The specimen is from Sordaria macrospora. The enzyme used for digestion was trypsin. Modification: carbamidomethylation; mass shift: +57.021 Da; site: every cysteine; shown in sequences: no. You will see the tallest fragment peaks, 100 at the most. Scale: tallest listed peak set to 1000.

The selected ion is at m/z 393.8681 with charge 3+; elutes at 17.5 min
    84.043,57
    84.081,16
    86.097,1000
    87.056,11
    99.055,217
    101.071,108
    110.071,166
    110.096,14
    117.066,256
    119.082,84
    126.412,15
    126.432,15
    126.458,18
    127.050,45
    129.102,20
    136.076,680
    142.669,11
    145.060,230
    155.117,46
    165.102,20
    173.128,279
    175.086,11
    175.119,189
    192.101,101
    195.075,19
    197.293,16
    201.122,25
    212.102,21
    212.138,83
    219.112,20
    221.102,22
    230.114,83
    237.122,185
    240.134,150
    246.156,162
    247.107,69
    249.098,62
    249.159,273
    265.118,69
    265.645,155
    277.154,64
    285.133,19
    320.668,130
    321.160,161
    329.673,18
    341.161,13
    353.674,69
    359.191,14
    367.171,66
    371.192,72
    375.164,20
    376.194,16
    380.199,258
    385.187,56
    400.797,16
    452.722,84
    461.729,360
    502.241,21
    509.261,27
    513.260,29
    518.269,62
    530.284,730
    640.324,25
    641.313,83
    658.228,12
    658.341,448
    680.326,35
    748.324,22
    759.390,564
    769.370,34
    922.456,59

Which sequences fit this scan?
GSLYTQHFAR
How sure: very high

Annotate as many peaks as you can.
{"84.043": "immonium Q-NH3", "86.097": "immonium L/I", "101.071": "immonium Q", "110.071": "immonium H", "117.066": "a2+", "127.050": "b2-H2O+", "136.076": "immonium Y", "145.060": "b2+", "173.128": "internal SL-CO", "175.119": "y1+", "201.122": "internal SL", "212.102": "internal TQ-H2O", "219.112": "internal FA", "230.114": "internal TQ", "237.122": "internal YT-CO", "240.134": "b3-H2O+", "246.156": "y2+", "247.107": "internal YT-H2O", "249.159": "internal LY-CO", "265.118": "internal YT", "265.645": "y4++", "277.154": "internal LY", "285.133": "internal HF", "321.160": "y5-NH3++", "329.673": "y5++", "367.171": "internal TQH", "371.192": "y6-H2O++", "376.194": "y3-NH3+", "380.199": "y6++", "385.187": "b7-H2O++", "452.722": "y7-H2O++", "461.729": "y7++", "509.261": "y8-H2O++", "513.260": "y4-NH3+", "518.269": "y8++", "530.284": "y4+", "641.313": "y5-NH3+", "658.341": "y5+", "759.390": "y6+", "769.370": "b7-H2O+", "922.456": "y7+"}